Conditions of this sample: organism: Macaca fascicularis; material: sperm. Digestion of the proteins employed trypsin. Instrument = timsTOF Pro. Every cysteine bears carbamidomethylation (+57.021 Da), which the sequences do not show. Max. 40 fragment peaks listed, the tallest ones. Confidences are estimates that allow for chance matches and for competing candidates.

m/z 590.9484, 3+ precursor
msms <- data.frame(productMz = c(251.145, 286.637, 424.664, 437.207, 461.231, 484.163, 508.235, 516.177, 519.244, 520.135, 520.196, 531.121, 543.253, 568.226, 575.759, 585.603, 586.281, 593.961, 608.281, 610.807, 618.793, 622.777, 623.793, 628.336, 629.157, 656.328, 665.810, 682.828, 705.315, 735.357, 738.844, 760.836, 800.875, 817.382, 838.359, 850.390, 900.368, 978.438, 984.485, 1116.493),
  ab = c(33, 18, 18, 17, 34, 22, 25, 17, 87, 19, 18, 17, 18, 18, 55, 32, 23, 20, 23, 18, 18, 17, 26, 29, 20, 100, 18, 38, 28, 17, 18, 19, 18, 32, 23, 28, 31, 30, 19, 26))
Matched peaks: 251.145 is b2 | 461.231 is b7++ | 508.235 is y4 | 575.759 is b9++ | 622.777 is y10++ | 623.793 is b10-NH3++ | 628.336 is a5 | 656.328 is b5 | 682.828 is b11++ | 735.357 is y6 | 738.844 is b12-NH3++ | 760.836 is y12++ | 817.382 is y13++ | 850.390 is y7 | 978.438 is y8
ID: HLLYEHQN[Deamidated]NLTEMK
Probability: 0.90
Runners-up: HLLYEHQNN[Deamidated]LTEMK (0.10)
Modifications: deamidation on N8
Chemical formula: C77H119N21O25S
Intensity explained: 46%
Backbone bonds with an ion: 10 of 13
Neutral mass: 1769.823 Da